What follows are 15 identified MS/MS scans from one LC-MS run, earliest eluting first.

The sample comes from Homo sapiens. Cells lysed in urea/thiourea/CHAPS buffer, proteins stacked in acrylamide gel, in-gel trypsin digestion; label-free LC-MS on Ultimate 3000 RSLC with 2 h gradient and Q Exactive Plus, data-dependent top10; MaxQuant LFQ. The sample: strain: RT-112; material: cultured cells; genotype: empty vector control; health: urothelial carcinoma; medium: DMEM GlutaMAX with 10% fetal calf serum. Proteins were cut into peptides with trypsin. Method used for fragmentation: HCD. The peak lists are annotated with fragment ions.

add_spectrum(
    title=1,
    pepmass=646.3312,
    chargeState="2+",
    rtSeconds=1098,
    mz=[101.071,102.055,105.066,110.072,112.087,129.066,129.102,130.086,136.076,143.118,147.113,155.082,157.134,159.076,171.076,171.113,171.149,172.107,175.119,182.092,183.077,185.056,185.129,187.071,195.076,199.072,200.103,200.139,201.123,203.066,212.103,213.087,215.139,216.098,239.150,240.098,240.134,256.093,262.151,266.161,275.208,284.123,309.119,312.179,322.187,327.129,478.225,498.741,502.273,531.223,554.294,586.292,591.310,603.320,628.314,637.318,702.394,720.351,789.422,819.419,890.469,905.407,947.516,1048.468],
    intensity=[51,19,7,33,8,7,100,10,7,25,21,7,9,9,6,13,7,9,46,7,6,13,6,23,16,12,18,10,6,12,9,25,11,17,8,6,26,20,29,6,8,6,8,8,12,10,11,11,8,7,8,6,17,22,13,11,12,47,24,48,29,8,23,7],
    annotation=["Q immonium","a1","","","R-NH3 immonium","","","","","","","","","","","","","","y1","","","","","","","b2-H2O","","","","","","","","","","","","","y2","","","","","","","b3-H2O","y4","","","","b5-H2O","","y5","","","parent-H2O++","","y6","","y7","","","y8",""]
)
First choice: ESQKVELSESR (99%)
Chemical formula: C52H90N16O22

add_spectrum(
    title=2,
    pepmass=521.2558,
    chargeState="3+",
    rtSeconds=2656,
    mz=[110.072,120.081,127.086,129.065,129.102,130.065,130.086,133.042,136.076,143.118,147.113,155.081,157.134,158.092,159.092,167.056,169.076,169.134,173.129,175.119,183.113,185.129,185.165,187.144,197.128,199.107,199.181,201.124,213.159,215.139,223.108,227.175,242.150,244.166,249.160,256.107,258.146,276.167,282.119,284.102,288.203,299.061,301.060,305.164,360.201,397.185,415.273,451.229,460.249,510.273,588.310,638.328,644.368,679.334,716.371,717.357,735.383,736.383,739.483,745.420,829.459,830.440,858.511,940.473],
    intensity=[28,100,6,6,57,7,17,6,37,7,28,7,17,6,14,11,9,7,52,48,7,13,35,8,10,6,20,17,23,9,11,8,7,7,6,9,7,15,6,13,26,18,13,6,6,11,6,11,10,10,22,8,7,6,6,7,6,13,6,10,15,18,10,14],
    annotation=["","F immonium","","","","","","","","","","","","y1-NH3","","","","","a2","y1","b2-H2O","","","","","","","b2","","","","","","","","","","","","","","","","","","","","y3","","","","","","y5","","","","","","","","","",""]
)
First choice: TVQGPPTSDDIFER (90%)
Chemical formula: C67H104N18O25

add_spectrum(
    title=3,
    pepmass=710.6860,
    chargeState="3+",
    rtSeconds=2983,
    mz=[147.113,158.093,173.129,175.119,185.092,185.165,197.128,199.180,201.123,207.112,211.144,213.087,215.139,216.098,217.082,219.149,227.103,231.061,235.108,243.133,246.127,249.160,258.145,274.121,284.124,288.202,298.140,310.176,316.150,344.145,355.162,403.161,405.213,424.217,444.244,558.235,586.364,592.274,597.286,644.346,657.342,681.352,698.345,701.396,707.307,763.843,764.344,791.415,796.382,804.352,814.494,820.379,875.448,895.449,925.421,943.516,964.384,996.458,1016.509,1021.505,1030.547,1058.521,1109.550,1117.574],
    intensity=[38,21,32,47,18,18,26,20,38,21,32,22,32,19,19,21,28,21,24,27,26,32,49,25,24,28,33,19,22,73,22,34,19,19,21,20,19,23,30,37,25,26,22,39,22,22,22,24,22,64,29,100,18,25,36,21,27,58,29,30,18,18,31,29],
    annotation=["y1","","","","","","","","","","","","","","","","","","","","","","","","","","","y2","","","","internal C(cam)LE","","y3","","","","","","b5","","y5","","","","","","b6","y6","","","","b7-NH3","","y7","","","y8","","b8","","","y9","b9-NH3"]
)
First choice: KC(cam)LELFTELAEDKENYK (99%)
Chemical formula: C94H148N22O32S

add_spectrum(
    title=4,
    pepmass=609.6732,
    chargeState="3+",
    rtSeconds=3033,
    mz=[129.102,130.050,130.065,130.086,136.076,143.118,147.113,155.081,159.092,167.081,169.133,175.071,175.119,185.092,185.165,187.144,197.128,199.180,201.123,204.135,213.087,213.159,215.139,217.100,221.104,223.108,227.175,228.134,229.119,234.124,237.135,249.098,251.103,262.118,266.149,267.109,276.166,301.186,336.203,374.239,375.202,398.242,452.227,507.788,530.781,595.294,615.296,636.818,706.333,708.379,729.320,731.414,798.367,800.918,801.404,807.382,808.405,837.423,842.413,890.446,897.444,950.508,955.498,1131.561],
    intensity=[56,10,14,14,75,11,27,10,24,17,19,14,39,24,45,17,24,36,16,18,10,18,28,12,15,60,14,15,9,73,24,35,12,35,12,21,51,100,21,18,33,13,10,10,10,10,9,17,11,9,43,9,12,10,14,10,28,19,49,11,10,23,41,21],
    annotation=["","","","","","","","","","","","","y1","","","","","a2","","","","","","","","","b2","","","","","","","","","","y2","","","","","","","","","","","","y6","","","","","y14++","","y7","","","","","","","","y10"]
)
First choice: LLPPFKPQVTSEVDTR (90%)
Chemical formula: C83H135N21O25

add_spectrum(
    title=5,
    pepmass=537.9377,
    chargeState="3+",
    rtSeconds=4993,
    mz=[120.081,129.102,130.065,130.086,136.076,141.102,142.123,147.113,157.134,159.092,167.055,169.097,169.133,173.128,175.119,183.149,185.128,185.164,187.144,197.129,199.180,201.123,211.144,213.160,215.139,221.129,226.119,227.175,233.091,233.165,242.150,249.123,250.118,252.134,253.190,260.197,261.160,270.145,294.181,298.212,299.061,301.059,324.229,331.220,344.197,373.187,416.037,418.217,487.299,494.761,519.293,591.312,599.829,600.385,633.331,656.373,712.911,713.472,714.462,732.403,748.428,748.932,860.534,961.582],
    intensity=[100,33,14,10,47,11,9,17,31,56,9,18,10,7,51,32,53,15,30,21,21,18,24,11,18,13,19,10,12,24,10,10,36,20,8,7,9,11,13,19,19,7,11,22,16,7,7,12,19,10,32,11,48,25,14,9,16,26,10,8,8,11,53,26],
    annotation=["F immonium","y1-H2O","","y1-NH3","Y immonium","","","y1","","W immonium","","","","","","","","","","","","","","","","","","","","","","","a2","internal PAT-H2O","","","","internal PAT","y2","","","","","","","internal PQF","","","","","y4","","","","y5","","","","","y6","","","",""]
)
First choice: NYPATFWVNPQFK (90%)
Chemical formula: C79H106N18O19
Looks chimeric with: ITFLLQAIR [z=2] - 175.119 y1 | 215.139 b2 | 487.299 y4 | 600.385 y5 | 860.534 y7 | 961.582 y8

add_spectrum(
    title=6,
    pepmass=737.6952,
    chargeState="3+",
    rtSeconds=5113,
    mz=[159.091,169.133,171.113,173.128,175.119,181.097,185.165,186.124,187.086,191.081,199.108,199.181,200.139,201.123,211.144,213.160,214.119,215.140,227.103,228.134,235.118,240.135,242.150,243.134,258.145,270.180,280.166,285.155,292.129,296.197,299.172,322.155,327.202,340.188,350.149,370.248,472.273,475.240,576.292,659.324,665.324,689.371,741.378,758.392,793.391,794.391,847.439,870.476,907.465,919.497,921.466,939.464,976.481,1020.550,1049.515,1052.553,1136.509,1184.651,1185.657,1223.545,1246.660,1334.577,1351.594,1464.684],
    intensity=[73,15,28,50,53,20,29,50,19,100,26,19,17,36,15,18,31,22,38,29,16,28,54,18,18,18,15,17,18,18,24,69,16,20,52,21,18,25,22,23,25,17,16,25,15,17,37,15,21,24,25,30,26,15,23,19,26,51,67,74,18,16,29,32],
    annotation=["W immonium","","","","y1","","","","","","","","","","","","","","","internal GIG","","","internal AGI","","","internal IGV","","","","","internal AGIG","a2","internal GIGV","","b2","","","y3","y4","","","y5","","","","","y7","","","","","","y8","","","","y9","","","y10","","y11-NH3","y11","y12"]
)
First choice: YWAGIGVLQSC(cam)ESALTHYR (99%)
Chemical formula: C99H147N27O29S

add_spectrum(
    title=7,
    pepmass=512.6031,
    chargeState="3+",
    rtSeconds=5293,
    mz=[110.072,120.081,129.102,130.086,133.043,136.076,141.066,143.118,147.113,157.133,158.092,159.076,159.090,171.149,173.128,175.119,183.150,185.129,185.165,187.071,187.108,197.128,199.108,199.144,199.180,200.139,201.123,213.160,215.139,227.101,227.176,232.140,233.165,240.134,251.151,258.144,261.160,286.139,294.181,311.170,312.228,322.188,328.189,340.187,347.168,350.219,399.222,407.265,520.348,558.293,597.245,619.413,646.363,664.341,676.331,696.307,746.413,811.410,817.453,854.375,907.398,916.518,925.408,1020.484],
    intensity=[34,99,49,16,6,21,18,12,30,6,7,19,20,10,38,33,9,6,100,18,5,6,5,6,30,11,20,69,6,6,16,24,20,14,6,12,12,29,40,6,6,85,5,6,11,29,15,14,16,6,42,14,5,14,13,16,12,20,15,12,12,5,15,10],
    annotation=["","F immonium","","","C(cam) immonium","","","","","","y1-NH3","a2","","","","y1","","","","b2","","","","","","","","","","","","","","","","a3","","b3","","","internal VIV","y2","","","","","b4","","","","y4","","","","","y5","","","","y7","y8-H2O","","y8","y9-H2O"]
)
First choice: ADVIVLAGTVC(cam)DFR (99%)
Chemical formula: C67H110N18O21S
Looks chimeric with: VLHPLEGAVVIIFK [z=3] - 147.113 y1 | 213.160 b2 | 294.181 y2 | 350.219 b3 | 407.265 y3 | 520.348 y4 | 619.413 y5 | 746.413 b7 | 817.453 b8 | 916.518 b9

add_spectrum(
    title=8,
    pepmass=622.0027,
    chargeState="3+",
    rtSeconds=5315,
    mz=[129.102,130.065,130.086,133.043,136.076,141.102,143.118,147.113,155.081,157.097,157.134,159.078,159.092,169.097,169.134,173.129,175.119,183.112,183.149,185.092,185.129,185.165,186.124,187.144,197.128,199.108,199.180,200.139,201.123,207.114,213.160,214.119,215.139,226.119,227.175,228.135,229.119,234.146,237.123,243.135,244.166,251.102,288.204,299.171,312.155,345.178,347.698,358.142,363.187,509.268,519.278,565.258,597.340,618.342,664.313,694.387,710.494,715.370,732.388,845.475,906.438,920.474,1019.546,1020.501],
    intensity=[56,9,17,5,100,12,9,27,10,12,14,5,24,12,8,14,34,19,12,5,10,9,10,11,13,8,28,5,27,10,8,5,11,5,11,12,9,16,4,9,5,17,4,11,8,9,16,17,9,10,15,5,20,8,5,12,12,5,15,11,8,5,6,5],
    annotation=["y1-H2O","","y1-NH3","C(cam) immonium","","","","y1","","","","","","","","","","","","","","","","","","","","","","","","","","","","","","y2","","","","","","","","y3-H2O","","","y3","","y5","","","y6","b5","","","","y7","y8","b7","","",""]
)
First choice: FDKLC(cam)LELLNVGVESK (99%)
Chemical formula: C83H138N20O26S

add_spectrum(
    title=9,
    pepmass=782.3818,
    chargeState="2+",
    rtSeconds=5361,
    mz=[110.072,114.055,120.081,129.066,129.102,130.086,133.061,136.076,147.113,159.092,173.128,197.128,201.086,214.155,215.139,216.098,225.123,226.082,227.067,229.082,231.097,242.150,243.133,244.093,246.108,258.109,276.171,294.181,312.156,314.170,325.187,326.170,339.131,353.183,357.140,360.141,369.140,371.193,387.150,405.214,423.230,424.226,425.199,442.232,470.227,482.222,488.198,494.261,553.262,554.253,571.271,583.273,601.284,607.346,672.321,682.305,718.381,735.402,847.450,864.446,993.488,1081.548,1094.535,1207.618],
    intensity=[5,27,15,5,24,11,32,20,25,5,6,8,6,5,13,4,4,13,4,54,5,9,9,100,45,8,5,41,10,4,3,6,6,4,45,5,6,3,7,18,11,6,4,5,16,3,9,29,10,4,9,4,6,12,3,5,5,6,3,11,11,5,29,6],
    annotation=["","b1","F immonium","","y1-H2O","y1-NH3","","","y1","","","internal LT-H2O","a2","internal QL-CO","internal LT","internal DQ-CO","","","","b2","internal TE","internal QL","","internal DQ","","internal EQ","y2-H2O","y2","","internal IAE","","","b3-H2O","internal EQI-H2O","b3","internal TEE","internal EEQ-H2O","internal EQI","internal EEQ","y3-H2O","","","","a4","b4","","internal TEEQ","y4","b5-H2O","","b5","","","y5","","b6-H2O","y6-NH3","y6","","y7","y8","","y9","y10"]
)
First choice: (ac)-ADQLTEEQIAEFK (99%)
Chemical formula: C68H106N16O26

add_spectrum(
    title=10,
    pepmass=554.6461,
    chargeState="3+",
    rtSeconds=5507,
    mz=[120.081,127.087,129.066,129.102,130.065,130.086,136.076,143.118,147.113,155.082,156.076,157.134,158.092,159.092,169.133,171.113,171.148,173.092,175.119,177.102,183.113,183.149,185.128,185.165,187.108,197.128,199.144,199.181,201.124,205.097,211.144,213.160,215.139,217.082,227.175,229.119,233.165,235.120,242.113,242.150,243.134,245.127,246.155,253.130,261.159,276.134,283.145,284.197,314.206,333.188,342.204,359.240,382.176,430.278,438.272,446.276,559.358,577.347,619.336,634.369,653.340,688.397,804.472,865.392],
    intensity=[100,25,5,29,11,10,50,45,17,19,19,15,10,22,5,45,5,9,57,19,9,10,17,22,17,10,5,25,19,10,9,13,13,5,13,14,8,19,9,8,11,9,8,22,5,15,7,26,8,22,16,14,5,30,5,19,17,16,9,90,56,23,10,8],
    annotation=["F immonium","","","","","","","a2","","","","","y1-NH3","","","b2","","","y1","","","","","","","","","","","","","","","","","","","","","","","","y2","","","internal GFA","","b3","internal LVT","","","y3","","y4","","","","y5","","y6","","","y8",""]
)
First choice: VALVTASTDGIGFAIAR (99%)
Chemical formula: C74H124N20O23
Looks chimeric with: GAGTDEGC(cam)LIEILASR [z=3] - 129.066 b2 | 333.188 y3 | 446.276 y4 | 559.358 y5 | 688.397 y6

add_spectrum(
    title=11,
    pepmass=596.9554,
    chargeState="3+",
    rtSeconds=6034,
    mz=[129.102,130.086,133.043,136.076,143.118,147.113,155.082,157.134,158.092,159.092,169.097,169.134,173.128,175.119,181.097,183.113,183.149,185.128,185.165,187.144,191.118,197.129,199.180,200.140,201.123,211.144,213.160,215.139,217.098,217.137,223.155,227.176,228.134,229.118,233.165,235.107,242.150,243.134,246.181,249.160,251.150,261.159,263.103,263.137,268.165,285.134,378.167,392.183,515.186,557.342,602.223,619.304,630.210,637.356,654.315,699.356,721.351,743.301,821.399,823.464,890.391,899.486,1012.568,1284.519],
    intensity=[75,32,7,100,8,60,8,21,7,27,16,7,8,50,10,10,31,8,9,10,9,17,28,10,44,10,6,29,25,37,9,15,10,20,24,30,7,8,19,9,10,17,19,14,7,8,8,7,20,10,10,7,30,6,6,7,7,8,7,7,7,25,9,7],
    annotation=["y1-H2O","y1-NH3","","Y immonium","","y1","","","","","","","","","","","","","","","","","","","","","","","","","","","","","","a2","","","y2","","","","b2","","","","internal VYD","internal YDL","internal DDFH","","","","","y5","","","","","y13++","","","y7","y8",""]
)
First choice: FDDDFHIYVYDLVK (99%)
Chemical formula: C86H117N17O25

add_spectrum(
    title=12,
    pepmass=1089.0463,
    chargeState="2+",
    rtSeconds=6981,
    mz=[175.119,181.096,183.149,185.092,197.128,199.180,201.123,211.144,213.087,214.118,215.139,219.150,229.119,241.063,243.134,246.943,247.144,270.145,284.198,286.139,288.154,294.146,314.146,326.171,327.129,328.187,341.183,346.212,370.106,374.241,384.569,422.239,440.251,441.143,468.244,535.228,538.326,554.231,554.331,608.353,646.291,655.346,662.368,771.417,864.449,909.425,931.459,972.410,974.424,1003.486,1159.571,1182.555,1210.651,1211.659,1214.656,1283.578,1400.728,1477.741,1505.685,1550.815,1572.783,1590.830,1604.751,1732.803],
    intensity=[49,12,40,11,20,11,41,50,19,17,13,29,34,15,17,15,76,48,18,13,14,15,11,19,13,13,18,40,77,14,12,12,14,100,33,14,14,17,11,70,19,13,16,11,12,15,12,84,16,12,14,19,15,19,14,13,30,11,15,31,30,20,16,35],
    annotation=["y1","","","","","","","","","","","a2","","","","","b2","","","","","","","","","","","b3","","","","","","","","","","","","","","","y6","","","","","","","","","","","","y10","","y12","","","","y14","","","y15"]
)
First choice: FVVVC(cam)GDGEYIIYTAMALR (90%)
Chemical formula: C99H153N23O28S2

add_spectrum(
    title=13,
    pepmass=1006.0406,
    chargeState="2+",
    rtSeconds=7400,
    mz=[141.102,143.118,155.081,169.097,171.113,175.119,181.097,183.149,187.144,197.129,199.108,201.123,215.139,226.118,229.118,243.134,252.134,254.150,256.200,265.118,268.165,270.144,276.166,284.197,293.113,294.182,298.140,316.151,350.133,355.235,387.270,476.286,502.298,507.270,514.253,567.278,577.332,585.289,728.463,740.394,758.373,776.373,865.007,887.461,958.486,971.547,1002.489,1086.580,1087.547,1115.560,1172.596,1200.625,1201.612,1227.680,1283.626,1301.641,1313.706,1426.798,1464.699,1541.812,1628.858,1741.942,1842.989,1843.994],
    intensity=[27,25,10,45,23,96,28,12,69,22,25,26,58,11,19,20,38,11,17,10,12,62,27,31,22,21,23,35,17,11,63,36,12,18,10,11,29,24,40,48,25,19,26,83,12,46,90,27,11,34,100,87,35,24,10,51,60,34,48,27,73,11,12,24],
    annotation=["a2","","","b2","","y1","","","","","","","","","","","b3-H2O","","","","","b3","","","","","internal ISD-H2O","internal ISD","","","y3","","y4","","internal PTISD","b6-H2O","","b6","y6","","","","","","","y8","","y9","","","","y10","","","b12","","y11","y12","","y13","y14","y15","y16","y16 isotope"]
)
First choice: APTISDLLNDQDLLDVIR (99%)
Chemical formula: C87H147N23O31

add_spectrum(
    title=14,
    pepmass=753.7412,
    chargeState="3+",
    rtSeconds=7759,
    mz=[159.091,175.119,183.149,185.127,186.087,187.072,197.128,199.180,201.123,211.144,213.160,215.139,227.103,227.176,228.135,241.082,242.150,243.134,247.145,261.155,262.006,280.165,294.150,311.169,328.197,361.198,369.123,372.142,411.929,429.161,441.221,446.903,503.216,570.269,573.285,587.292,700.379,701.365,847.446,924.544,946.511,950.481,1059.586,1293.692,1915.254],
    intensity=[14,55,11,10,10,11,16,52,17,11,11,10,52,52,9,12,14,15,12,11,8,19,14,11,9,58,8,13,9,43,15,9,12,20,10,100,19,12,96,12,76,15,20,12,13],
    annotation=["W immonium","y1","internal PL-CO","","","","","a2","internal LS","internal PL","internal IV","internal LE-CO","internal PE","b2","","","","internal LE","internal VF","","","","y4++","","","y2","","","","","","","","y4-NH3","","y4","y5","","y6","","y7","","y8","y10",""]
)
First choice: LLESSPEPLSFIVFIPEWR (99%)
Chemical formula: C109H163N23O29

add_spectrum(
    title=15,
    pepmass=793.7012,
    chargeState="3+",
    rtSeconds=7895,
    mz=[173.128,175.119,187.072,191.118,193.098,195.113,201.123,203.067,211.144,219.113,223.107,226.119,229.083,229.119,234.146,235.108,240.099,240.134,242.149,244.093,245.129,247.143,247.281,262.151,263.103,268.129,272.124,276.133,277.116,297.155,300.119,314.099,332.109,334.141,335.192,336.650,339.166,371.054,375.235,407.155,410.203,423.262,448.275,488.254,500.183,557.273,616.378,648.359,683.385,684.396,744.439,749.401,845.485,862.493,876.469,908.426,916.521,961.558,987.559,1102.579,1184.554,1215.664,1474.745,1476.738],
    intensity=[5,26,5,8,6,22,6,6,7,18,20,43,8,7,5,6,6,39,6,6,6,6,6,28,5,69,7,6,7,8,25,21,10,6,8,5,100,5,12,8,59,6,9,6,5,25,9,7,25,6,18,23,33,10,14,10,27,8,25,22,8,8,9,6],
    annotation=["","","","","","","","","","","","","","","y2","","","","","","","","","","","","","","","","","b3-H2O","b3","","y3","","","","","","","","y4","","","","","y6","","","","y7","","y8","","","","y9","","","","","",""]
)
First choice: (ac)-SSDFEGYEQDFAVLTAEITSK (90%)
Chemical formula: C105H155N23O40